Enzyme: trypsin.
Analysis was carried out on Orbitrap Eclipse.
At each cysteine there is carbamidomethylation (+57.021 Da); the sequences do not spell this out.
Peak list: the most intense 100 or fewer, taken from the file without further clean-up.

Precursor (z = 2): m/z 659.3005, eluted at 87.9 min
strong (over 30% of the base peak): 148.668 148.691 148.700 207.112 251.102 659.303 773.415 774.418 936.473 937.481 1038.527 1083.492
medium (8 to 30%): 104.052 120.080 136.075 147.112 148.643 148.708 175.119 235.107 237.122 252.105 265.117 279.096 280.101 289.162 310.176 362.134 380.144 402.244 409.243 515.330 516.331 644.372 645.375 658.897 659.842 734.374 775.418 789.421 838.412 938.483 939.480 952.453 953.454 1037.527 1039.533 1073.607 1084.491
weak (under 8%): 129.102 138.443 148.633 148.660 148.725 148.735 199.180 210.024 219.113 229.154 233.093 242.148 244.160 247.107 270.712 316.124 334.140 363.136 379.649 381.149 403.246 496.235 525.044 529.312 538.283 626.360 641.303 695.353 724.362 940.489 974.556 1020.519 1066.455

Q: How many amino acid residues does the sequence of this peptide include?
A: Residue count: 10.

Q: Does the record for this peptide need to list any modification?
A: No, none to report.

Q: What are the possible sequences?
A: SFMNNWEVYK (prob. 99%)

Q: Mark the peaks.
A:
- 104.052: Imm-M
- 120.080: Imm-F
- 129.102: y1-H2O+
- 136.075: Imm-Y
- 147.112: y1+
- 207.112: a2+
- 235.107: b2+
- 310.176: y2+
- 409.243: y3+
- 538.283: y4+
- 659.303: precursor++
- 724.362: y5+
- 838.412: y6+
- 952.453: y7+
- 953.454: y7+ isotope
- 1066.455: y8-NH3+
- 1083.492: y8+
- 1084.491: y8+ isotope
Another precursor seems to contribute: DYTYEELLNR, charge 2, m/z 658.31; its peaks: y1+ 175.119, b2+ 279.096, y2+ 289.162, b3+ 380.144, y3+ 402.244, y4+ 515.330, y5+ 644.372, y6+ 773.415, y7+ 936.473, y8+ 1037.527